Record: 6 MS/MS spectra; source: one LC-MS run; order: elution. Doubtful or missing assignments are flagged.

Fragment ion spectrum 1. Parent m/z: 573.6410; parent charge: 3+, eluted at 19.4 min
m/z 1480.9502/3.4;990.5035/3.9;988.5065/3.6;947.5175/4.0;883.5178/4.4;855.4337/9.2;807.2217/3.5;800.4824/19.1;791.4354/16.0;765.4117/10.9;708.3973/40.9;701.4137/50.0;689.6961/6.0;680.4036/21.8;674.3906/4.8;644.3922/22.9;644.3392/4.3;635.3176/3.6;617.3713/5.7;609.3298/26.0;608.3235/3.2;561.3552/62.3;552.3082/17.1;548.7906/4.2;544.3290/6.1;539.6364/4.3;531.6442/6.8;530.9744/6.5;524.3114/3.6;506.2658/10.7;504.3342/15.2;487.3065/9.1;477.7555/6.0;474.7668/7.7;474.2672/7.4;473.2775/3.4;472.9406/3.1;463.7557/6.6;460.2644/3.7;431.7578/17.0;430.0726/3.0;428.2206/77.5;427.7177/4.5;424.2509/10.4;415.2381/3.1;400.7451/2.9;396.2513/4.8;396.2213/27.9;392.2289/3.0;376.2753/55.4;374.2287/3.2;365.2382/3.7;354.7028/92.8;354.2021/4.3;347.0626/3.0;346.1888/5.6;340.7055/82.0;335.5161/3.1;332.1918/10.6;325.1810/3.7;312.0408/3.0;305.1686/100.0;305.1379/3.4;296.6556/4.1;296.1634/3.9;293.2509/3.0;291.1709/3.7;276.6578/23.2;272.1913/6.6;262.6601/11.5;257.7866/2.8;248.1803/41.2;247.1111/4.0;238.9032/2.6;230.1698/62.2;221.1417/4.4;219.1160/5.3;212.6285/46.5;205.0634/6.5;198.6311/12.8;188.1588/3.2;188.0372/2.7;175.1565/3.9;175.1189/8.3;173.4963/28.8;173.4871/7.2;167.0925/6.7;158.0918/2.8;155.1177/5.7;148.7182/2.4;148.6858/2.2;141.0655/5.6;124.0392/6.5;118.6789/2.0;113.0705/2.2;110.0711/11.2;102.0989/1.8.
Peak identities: none
Peptide call: unassigned
Observed mass: 1717.901 Da

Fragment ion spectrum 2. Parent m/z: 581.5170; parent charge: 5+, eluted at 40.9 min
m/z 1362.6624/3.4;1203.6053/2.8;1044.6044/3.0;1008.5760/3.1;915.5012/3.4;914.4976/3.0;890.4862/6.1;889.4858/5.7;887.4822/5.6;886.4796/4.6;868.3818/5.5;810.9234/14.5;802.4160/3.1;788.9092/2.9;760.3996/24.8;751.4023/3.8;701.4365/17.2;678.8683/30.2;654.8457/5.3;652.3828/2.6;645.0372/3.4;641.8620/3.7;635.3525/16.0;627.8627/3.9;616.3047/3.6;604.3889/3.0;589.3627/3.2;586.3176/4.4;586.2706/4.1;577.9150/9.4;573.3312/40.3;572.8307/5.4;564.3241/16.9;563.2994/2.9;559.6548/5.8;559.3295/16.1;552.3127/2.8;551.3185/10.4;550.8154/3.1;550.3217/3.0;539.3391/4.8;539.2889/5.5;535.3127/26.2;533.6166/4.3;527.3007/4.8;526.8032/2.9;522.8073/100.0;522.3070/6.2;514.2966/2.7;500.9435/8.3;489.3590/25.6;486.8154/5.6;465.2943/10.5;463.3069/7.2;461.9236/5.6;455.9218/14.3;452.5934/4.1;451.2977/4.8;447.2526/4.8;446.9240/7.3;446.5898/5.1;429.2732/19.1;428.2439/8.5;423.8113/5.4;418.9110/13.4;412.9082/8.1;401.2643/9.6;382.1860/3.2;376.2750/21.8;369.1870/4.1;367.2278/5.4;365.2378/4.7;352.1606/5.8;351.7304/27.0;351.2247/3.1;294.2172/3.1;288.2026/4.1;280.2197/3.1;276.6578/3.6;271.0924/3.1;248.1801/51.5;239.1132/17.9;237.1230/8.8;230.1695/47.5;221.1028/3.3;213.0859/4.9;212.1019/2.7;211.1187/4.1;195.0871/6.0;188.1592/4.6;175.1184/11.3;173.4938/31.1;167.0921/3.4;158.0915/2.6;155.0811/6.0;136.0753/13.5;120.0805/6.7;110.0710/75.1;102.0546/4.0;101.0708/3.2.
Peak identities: 376.2750 = y1 +K(tmt), 489.3590 = y2 +I, 604.3889 = y3 +D, 701.4365 = y4 +P, 351.2247 = y4 2+, 429.2732 = y5 2+ +R, 535.3127 = y7 2+ +PD, 635.3525 = y9 2+ +AE, 678.8683 = y10 2+ +S, 760.3996 = y11 2+ +Y, 810.9234 = y12 2+ +T, 294.2172 = b1 2+ +(tmt)-K(tmt), 351.7304 = b2 2+ +D, 401.2643 = b3 2+ +V, 465.2943 = b4 2+ +Q, 1044.6044 = b5 +D, 522.8073 = b5 2+, 573.3312 = b6 2+ +T, 641.8620 = b7 2+ +H, 428.2439 = b7 3+, 461.9236 = b8 3+ +T, 526.8032 = y7-NH3 2+, 802.4160 = y12-NH3 2+, 514.2966 = b5-NH3 2+, 564.3241 = b6-H2O 2+, 577.9150 = p-NH3 5+, 211.1187 = internal TH-CO, 213.0859 = internal PD, 221.1028 = internal TH-H2O, 239.1132 = internal TH, 369.1870 = internal PDR, 101.0708 = imm(Q), 102.0546 = imm(E), 110.0710 = imm(H), 136.0753 = imm(Y), 230.1695 = tag ion, 527.3007 = y7-NH3 2+ isotope
Peptide call: (tmt)-K(tmt)DVQDTHTYSAEPDRPDIK(tmt) picked at isotope +1 (0.99)
PTMs: a TMT 6/10/11-plex tag on the N-terminus, a TMT 6/10/11-plex tag on K1 and a TMT 6/10/11-plex tag on K19; Calculated monoisotopic mass: 2901.5441 Da; Observed mass: 2902.549 Da (M+1 peak)

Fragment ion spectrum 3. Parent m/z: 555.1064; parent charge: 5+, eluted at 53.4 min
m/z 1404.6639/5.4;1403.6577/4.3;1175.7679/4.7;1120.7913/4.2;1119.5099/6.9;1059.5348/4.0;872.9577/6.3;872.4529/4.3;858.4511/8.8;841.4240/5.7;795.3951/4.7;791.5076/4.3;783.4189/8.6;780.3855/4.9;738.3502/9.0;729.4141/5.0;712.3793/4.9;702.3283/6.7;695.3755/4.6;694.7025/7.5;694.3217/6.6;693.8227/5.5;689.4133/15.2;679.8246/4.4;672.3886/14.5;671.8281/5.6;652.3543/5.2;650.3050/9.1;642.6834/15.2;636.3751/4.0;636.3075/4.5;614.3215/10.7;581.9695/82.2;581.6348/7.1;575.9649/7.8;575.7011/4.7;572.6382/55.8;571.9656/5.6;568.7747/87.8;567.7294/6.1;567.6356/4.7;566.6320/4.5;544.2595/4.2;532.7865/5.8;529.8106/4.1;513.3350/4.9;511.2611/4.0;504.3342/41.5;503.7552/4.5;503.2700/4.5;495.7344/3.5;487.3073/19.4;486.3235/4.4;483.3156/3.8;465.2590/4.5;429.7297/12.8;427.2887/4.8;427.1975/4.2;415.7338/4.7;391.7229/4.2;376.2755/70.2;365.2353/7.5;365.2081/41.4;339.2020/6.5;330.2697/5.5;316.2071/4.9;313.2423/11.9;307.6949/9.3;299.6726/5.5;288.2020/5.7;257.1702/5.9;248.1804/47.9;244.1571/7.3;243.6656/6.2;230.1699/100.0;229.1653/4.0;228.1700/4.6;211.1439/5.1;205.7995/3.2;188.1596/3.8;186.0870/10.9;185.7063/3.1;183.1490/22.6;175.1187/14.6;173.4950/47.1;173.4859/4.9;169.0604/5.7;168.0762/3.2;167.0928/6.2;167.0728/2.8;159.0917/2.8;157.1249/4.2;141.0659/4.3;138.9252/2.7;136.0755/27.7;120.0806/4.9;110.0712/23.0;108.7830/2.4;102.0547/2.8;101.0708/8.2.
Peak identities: 376.2755 = y1 +K(tmt), 504.3342 = y2 +Q, 689.4133 = y4 +GQ, 307.6949 = b3 2+ +(tmt)-ERV, 729.4141 = b4 +D, 365.2081 = b4 2+, 858.4511 = b5 +E, 429.7297 = b5 2+, 511.2611 = b6 2+ +Y, 568.7747 = b7 2+ +D, 650.3050 = b8 2+ +Y, 693.8227 = b9 2+ +S, 872.4529 = b10 2+ +K(tmt), 581.9695 = b10 3+, 614.3215 = b11 3+ +P, 694.7025 = b13 3+ +IQ, 486.3235 = y2-H2O, 487.3073 = y2-NH3, 244.1571 = y2-NH3 2+, 672.3886 = y4-NH3, 712.3793 = b4-NH3, 841.4240 = b5-NH3, 1119.5099 = b7-NH3, 183.1490 = internal PI-CO, 186.0870 = internal QG, 211.1439 = internal PI, 339.2020 = internal PIQ, 101.0708 = imm(Q), 102.0547 = imm(E), 136.0755 = imm(Y), 230.1699 = tag ion, 694.3217 = b9 2+ isotope, 872.9577 = b10 2+ isotope
Peptide call: (tmt)-ERVDEYDYSK(tmt)PIQGQQK(tmt) picked at isotope +1 (0.98)
PTMs: a TMT 6/10/11-plex tag on the N-terminus, a TMT 6/10/11-plex tag on K10 and a TMT 6/10/11-plex tag on K17; Calculated monoisotopic mass: 2769.4906 Da; Observed mass: 2770.496 Da (M+1 peak)

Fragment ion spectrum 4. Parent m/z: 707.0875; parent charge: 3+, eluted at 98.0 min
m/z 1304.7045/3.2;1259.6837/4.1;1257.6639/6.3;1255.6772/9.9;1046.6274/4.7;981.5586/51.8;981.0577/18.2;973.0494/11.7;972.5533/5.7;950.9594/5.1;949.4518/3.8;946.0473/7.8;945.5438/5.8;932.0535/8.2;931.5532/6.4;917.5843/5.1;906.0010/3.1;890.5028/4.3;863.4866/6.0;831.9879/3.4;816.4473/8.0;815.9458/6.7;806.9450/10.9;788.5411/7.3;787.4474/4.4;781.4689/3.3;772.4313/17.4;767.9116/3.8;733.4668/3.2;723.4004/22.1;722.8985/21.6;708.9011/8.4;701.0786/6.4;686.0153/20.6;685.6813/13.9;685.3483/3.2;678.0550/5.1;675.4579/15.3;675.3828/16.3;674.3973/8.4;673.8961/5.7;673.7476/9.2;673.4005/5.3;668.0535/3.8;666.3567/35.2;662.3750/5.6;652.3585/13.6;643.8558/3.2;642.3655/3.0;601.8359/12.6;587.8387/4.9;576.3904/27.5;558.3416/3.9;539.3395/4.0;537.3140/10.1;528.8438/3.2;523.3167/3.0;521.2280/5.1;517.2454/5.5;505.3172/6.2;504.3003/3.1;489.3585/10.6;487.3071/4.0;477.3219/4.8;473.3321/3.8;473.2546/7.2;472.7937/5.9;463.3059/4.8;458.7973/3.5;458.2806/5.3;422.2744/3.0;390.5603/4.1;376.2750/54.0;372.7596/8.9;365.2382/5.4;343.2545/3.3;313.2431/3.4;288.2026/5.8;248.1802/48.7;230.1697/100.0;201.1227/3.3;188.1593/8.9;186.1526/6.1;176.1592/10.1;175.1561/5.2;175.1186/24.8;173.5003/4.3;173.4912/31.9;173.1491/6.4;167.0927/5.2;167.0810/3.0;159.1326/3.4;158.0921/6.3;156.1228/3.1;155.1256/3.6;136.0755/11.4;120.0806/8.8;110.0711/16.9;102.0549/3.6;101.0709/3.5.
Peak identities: 376.2750 = y1 +K(tmt), 489.3585 = y2 +L, 576.3904 = y3 +S, 675.4579 = y4 +V, 788.5411 = y5 +L, 917.5843 = y6 +E, 1046.6274 = y7 +E, 1304.7045 = y9 +EE, 458.2806 = b1 +(tmt)-K(succ), 472.7937 = b3 2+ +K(tmt)E, 537.3140 = b4 2+ +E, 601.8359 = b5 2+ +E, 666.3567 = b6 2+ +E, 722.8985 = b7 2+ +L, 772.4313 = b8 2+ +V, 815.9458 = b9 2+ +S, 643.8558 = y9-H2O 2+, 806.9450 = b9-H2O 2+, 863.4866 = b10-H2O 2+, 701.0786 = p-H2O 3+, 102.0549 = imm(E), 230.1697 = tag ion, 723.4004 = b7 2+ isotope, 816.4473 = b9 2+ isotope
Peptide call: (tmt)-K(succ)K(tmt)EEEELVSLK(tmt) (0.90)
PTMs: a TMT 6/10/11-plex tag on the N-terminus, succinylation on K1, a TMT 6/10/11-plex tag on K2 and a TMT 6/10/11-plex tag on K11; Calculated monoisotopic mass: 2118.2392 Da; Mass error: +0.7 ppm; Observed mass: 2118.241 Da

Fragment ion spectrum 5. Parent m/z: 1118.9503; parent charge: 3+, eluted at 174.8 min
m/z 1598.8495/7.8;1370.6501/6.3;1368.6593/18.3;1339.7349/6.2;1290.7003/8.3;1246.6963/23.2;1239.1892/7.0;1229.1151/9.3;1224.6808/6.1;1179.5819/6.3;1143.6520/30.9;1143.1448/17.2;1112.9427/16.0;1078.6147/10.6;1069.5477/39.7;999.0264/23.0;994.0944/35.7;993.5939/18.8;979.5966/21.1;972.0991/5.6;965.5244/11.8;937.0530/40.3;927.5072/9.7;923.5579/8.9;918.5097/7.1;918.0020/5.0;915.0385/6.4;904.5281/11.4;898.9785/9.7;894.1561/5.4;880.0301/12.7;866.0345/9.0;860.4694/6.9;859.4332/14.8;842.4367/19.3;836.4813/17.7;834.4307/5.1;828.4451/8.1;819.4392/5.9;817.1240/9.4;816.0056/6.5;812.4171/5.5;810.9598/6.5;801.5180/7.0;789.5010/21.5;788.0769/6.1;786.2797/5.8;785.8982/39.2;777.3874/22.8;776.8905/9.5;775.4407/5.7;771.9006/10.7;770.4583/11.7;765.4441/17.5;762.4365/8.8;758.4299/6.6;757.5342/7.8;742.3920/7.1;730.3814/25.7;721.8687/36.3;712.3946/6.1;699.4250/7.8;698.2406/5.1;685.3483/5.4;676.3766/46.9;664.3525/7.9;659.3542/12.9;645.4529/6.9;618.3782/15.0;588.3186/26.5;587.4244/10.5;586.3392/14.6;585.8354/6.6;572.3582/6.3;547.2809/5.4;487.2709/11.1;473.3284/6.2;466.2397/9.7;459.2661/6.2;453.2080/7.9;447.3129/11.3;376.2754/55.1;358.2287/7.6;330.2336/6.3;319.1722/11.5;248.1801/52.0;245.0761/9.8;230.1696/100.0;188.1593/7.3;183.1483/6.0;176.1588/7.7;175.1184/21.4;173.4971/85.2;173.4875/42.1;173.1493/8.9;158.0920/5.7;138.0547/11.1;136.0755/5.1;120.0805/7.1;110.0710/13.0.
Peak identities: 175.1184 = y1 +R, 319.1722 = y3 +SG, 466.2397 = y4 +F, 676.3766 = y6 +PI, 775.4407 = y7 +V, 1069.5477 = y9 +YM, 1368.6593 = y12 +PSD, 587.4244 = b1 +(tmt)-K(tmt), 757.5342 = b3 +GL, 572.3582 = b7 2+, 880.0301 = b10 2+ +EK(tmt)E, 937.0530 = b11 2+ +N, 993.5939 = b12 2+ +L, 1143.1448 = b15 2+ +PSD, 1224.6808 = b16 2+ +Y, 1339.7349 = b18 2+ +MV, 158.0920 = y1-NH3, 659.3542 = y6-NH3, 1112.9427 = p-NH3 3+, 120.0805 = imm(F), 136.0755 = imm(Y), 230.1696 = tag ion, 994.0944 = b12 2+ isotope, 1143.6520 = b15 2+ isotope
Peptide call: (tmt)-K(tmt)GLLSGEEK(tmt)ENLPSDYMVPIFSGR picked at isotope +1 (0.99)
PTMs: a TMT 6/10/11-plex tag on the N-terminus, a TMT 6/10/11-plex tag on K1 and a TMT 6/10/11-plex tag on K9; Calculated monoisotopic mass: 3352.8309 Da; Observed mass: 3353.829 Da (M+1 peak)

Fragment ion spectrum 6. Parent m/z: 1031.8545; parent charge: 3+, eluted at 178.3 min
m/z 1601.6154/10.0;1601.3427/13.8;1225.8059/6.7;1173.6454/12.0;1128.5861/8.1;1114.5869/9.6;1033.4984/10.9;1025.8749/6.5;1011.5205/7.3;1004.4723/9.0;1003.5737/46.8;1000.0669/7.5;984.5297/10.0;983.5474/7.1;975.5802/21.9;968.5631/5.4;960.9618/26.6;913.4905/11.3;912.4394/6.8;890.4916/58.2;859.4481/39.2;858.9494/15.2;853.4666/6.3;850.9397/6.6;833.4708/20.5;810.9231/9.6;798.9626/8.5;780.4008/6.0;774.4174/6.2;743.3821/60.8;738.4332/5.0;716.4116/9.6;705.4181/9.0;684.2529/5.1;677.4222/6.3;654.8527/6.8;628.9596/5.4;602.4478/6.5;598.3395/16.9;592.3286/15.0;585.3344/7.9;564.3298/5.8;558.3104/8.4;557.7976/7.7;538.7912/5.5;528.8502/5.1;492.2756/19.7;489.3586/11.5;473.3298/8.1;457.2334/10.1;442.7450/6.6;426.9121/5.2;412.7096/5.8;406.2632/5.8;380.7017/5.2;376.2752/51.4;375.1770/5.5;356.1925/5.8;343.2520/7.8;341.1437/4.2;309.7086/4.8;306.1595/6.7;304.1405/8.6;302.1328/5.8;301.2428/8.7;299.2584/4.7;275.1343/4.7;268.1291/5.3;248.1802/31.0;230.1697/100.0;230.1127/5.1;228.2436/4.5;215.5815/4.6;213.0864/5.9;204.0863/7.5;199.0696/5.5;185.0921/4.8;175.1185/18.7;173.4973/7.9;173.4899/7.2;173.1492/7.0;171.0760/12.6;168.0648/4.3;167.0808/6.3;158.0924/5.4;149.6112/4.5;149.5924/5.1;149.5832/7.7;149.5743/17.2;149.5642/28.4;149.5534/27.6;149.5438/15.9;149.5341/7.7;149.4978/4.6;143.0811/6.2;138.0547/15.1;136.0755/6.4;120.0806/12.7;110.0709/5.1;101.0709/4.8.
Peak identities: 175.1185 = y1 +R, 743.3821 = y7, 913.4905 = y9 +GI, 984.5297 = y10 +A, 1128.5861 = y12 +GS, 912.4394 = y19 2+, 960.9618 = y20 2+ +P, 592.3286 = b4, 705.4181 = b5 +L, 833.4708 = b6 +Q, 890.4916 = b7 +G, 1003.5737 = b8 +L, 1173.6454 = b10 +P(ox)G, 158.0924 = y1-NH3, 406.2632 = a2, 564.3298 = a4, 677.4222 = a5, 975.5802 = a8, 268.1291 = internal P(ox)GP, 356.1925 = internal GLQG, 101.0709 = imm(Q), 120.0806 = imm(F), 230.1697 = tag ion
Peptide call: (tmt)-GFTGLQGLP(ox)GPP(ox)GPNGEQGSAGIP(ox)GPFGPR (0.30)
Observed mass: 3092.542 Da

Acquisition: Species sampled: Sus scrofa domesticus. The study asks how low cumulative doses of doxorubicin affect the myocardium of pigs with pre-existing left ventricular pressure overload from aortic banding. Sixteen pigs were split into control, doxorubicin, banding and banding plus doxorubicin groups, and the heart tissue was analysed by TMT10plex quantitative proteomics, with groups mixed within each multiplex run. The sample: strain: Large White; material: myocardial tissue. The digest was prepared with trypsin. Data were collected with HCD fragmentation on Orbitrap Fusion.